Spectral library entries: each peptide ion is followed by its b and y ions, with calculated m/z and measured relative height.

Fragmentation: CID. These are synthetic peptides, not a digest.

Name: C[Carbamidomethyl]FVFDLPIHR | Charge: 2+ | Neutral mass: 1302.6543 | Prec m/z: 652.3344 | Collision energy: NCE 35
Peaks
308.1064 35 b2
312.1779 7 y2
407.1747 68 b3
425.2619 4 y3
449.2507 3 y7++
498.7849 13 y8++
522.3147 91 y4
554.2432 8 b4
572.3191 5 y9++
635.3987 65 y5
669.2701 15 b5
750.4257 50 y6
782.3542 19 b6
879.4069 2 b7
897.4941 100 y7
992.4910 3 b8
996.5625 47 y8
1129.5499 10 b9

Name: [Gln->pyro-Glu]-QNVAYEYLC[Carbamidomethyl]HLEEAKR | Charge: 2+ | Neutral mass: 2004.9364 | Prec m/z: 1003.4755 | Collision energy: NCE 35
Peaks
303.2139 2 y2
325.1506 31 b3
374.2510 14 y3
396.1878 56 b4
503.2936 21 y4
521.7585 4 y8++
559.2511 36 b5
578.3006 5 y9++
632.3362 30 y5
659.8323 30 y10++
687.8110 3 b11++
688.2937 41 b6
724.3536 10 y11++
745.4203 40 y6
752.3323 3 b12++
805.8852 43 y12++
816.8536 2 b13++
841.4037 32 y13++
851.3570 18 b7
852.3721 8 b14++
882.4792 73 y7
890.9380 5 y14++
916.4196 2 b15++
947.9595 2 y15++
964.4411 8 b8
1042.5099 100 y8
1124.4717 1 b9
1155.5939 66 y9
1261.5306 11 b10
1318.6572 60 y10
1374.6147 15 b11
1447.6998 36 y11
1503.6573 14 b12
1610.7632 11 y12
1632.6998 13 b13
1681.8003 2 y13
1703.7369 6 b14
1831.8319 17 b15

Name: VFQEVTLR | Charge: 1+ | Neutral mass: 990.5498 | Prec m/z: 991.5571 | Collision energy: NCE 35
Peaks
375.2027 25 b3
389.2507 9 y3
488.3191 100 y4
504.2453 54 b4
603.3137 16 b5
617.3617 23 y5
704.3614 14 b6
745.4203 9 y6
817.4454 21 b7
892.4887 13 y7

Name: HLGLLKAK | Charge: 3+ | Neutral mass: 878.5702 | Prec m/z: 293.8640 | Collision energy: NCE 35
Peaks
147.1128 11 y1
173.6261 6 y3++
211.1315 1 b4++
218.1499 40 y2
230.1681 24 y4++
251.1503 20 b2
286.7101 4 y5++
308.1717 35 b3
315.2209 16 y6++
331.7210 2 b6++
346.2449 57 y3
367.2396 12 b7++
371.7629 42 y7++
421.2558 100 b4
459.3289 22 y4
534.3398 12 b5